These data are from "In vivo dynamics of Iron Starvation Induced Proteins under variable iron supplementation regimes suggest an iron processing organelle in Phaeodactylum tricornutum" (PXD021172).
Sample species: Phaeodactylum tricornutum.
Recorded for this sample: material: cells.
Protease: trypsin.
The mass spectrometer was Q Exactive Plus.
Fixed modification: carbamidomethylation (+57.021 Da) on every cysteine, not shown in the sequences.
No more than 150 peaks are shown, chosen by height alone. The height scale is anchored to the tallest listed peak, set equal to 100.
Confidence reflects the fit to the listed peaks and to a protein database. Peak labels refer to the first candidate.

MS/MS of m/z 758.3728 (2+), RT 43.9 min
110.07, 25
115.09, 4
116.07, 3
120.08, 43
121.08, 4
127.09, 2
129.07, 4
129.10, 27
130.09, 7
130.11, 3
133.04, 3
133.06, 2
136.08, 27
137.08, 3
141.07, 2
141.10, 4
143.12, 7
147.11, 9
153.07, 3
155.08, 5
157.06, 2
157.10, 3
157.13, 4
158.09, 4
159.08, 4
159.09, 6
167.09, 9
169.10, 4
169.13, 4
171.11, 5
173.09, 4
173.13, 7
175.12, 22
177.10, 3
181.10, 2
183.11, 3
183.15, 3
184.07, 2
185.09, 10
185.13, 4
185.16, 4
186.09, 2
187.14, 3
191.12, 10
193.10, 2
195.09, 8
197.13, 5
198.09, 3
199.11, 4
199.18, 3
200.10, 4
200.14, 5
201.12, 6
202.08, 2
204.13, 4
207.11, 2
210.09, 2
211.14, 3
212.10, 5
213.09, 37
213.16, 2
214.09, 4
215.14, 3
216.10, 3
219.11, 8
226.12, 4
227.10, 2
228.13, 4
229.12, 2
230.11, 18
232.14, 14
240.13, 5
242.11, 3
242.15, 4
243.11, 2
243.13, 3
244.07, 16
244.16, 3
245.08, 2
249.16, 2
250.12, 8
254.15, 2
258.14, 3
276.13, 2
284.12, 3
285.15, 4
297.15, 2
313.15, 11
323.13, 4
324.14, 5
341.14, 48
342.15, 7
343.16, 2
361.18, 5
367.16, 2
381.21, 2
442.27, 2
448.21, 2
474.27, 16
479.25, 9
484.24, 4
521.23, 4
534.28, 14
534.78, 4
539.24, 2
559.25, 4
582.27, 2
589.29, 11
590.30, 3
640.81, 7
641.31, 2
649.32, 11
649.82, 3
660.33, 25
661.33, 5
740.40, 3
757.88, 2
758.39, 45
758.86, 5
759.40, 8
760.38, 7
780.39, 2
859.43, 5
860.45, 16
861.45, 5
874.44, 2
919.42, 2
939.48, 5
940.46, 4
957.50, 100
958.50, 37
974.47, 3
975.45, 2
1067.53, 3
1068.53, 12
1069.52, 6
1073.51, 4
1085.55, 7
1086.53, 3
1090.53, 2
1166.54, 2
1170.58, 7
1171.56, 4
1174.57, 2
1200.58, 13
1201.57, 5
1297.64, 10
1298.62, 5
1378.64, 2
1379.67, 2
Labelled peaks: 120.08 = immonium F, 121.08 = immonium F M+1, 141.10 = internal AP-CO, 143.12 = internal VA-CO, 158.09 = y1-NH3, 169.10 = internal AP, 171.11 = internal VA, 173.13 = internal TV-CO, 175.12 = y1, 181.10 = internal PT-H2O, 183.11 = internal TV-H2O, 185.09 = internal PD-CO, 191.12 = a2, 199.11 = internal PT, 201.12 = internal TV, 213.09 = internal PD, 214.09 = internal PD M+1, 215.14 = internal IE-CO, 219.11 = b2, 226.12 = internal QP, 229.12 = internal DI, 232.14 = y2, 243.13 = internal IE, 284.12 = internal APD, 341.14 = internal PDQ, 342.15 = internal PDQ M+1, 361.18 = y3, 474.27 = y4, 479.25 = y9++, 484.24 = internal PTVAD, 534.28 = y10-H2O++, 534.78 = y10-H2O++ M+1, 559.25 = b5, 589.29 = y5, 640.81 = y12-NH3++, 641.31 = y12-NH3++ M+1, 649.32 = y12++, 649.82 = y12++ M+1, 660.33 = y6, 661.33 = y6 M+1, 860.45 = y8, 861.45 = y8 M+1, 939.48 = y9-H2O, 957.50 = y9, 958.50 = y9 M+1, 1068.53 = y10-NH3, 1085.55 = y10, 1200.58 = y11, 1297.64 = y12
Match: FAPDQPTVADIEGR
Match confidence: 0.99
Other contenders: n/a
Modifications: none
Theoretical neutral mass: 1514.7365 Da
Precursor error: -3.6 ppm
Share of listed intensity explained: 54%
Bond coverage: 11 of 13
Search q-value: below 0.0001
Precursor neutral mass: 1514.731 Da